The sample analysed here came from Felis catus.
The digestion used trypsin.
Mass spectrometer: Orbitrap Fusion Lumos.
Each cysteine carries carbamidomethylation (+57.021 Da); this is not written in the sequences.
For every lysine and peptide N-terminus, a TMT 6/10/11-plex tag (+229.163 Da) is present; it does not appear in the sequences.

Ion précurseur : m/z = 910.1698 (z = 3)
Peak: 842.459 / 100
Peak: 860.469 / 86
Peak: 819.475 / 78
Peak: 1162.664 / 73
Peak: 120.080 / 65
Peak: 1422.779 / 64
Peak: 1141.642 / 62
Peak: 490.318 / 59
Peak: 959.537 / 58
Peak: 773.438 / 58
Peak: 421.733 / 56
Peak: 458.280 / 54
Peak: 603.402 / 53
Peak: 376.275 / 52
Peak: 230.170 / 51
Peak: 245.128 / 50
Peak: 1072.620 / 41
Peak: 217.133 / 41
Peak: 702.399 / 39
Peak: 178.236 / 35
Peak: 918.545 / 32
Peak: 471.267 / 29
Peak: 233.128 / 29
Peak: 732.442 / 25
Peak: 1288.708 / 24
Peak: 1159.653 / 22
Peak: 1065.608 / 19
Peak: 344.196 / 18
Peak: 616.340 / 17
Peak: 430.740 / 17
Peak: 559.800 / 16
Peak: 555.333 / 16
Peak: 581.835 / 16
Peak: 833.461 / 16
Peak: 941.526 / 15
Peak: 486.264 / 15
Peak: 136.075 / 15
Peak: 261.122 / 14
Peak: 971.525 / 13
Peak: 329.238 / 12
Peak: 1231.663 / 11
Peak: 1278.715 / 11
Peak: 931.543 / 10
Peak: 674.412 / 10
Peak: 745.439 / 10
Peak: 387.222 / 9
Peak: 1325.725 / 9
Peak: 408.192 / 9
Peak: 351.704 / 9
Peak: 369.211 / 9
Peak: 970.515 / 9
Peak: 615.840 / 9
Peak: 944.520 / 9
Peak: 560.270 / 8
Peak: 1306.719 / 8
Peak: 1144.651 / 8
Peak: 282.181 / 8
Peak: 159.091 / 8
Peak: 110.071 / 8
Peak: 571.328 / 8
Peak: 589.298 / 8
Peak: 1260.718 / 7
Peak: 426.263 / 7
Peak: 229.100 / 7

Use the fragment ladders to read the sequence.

The 3+ precursor ion, m/z 910.1698, has neutral mass 2727.488 Da.

From a start of water plus a proton (19.018), the y ions read from the C-terminal end:
y1 376.275: +357.257 = K(+229.16)
y2 490.318: +114.043 = N
y3 603.402: +113.084 = L/I
y4 732.442: +129.040 = E
y5 819.475: +87.033 = S
y6 918.545: +99.070 = V
y7 1065.608: +147.063 = F
y8 1162.664: +97.056 = P
y9 1325.725: +163.061 = Y
y10 1422.779: +97.054 = P
Last y ion to MH+: 1305.72 = an unread stretch

For the b series, read from the N-terminus and start from a proton (1.007):
b1 329.238: +328.231 = V with the terminal +229.16
b2 458.280: +129.042 = E
b3 555.333: +97.053 = P
b4 702.399: +147.066 = F
b5 773.438: +71.039 = A
b6 860.469: +87.031 = S
b7 959.537: +99.068 = V
b8 1072.620: +113.083 = L/I
b9 1159.653: +87.033 = S
b10 1306.719: +147.066 = F

The matching peptide is VEPFASVLSFPYPFVSEINK; 2727.493 Da is its calculated mass. The steps do not tell L from I, so the letters chosen there are not shown by the ladders.

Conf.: high, 99%
Peaks accounted for: 376.275 -> y1, 490.318 -> y2, 603.402 -> y3, 732.442 -> y4, 819.475 -> y5, 918.545 -> y6, 1065.608 -> y7, 1162.664 -> y8, 581.835 -> y8^2+, 1325.725 -> y9, 1422.779 -> y10, 329.238 -> b1, 458.280 -> b2, 555.333 -> b3, 702.399 -> b4, 773.438 -> b5, 860.469 -> b6, 959.537 -> b7, 1072.620 -> b8, 1159.653 -> b9, 1306.719 -> b10, 1144.651 -> y8-H2O, 842.459 -> b6-H2O, 941.526 -> b7-H2O, 1141.642 -> b9-H2O, 1288.708 -> b10-H2O, 745.439 -> a5, 931.543 -> a7, 217.133 -> internal-PF-CO, 233.128 -> internal-PY-CO, 245.128 -> internal-PF, 261.122 -> internal-PY, 344.196 -> internal-PFV, 387.222 -> internal-SVLS, 408.192 -> internal-FPY, 560.270 -> internal-PFVSE, 120.080 -> immonium F, 136.075 -> immonium Y, 230.170 -> intact tag